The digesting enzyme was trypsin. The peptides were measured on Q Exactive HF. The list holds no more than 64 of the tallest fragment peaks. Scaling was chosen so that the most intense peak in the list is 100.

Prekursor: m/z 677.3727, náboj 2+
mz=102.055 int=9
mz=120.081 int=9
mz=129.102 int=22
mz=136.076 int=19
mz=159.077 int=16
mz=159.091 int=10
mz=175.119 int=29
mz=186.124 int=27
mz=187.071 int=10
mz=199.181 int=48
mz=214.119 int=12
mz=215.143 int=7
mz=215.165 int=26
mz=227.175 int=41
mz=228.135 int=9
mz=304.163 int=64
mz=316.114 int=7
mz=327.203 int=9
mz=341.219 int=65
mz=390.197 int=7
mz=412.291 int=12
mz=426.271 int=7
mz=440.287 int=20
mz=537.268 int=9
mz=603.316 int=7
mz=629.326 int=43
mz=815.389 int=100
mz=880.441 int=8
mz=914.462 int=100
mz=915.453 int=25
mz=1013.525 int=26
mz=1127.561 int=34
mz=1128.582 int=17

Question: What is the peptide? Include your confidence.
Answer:
1) ILNVVGEPIDER (99%)

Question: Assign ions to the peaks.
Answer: y1 = 175.119, y2 = 304.163, y5 = 629.326, y7 = 815.389, y8 = 914.462, y9 = 1013.525, y10 = 1127.561, b2 = 227.175, b3 = 341.219, b4 = 440.287, a2 = 199.181, a4 = 412.291, internal GE-28 = 159.077, internal NV-28 = 186.124, internal GE = 187.071, internal NV = 214.119, internal LN = 228.135, internal LNV = 327.203, internal LNVV = 426.271, immonium E = 102.055

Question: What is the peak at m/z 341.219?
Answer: m/z 341.219 is labelled b3, which refers to the first 3 residues (ILN), charge 1+.

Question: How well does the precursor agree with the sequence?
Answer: The m/z calculates to 677.3723, so the error is +0.6 ppm.

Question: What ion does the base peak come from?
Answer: m/z 815.389, ion y7, the last 7 residues (GEPIDER), charge 1+.

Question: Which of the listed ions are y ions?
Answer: y1, y2, y5, y7, y8, y9 and y10.